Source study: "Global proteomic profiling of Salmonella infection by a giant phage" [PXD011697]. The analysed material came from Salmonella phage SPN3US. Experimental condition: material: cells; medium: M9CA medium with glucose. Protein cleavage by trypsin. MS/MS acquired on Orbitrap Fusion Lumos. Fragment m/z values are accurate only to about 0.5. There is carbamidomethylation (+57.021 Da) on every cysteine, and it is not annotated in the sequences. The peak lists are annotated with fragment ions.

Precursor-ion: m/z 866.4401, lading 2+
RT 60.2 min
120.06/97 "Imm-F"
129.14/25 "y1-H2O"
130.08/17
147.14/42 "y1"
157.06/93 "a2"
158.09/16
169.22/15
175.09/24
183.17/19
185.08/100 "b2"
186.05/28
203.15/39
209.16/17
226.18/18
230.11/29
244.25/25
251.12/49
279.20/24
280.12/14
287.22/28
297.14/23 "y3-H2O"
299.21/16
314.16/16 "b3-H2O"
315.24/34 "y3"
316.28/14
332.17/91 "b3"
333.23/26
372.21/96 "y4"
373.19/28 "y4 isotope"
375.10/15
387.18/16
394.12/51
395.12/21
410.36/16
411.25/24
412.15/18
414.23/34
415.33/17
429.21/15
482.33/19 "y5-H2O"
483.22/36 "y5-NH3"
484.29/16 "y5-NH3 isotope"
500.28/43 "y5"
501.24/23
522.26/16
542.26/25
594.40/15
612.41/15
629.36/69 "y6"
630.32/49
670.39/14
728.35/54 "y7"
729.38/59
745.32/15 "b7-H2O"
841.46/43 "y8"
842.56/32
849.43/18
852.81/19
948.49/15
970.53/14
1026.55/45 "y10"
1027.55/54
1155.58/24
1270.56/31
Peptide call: AIFMDQGQIVEQGPAK (confidence 99%)
Mods: none
Molecular formula: C76H122N20O24S
Monoisotopic mass: 1730.8662 Da
Error: -0.3 ppm
Intensity explained: 48%
Neutral mass: 1730.866 Da
Order not shown by the fragments: A1-I2, M4-Q6, G7-Q8, P14-A15